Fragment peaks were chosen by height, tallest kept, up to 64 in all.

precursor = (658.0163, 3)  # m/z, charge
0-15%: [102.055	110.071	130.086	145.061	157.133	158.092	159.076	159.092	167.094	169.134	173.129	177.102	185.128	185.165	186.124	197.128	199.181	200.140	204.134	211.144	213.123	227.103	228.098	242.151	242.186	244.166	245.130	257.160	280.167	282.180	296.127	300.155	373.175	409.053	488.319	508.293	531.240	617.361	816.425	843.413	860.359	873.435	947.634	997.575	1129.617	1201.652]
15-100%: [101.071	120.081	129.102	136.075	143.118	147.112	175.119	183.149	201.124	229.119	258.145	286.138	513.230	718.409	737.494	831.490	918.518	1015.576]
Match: [Carbamidomethyl]-DISSALQANPSLTELSLR
Conf.: uncertain, 40%
Also possible: D[Carbamidomethyl]ISSALQANPSLTELSLR, outside chance, 30%; none of these, outside chance, 30%
Precursor neutral mass: 1971.027 Da
Labelled peaks for the first candidate: Imm-Q 101.071 | Imm-E 102.055 | a1 145.061 | int. AL-CO 157.133 | y1-NH3 158.092 | int. SA 159.076 | int. IS-CO 173.129 | y1 175.119 | int. AL 185.128 | int. IS 201.124 | int. LQ 242.151 | a2 258.145 | b2 286.138 | b3 373.175 | y4 488.319 | y9++ 508.293 | b5-H2O 513.230 | b5 531.240 | y5 617.361 | y6 718.409 | y7 831.490 | b8 843.413 | y8 918.518 | y9-H2O 997.575 | y9 1015.576 | y10 1129.617

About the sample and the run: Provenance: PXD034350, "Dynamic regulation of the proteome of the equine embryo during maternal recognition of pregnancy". Sample source (organism): Equus caballus. Experimental condition: material: embryo (conceptus). Enzyme: trypsin. Instrument: Q Exactive HF; fragmentation: HCD.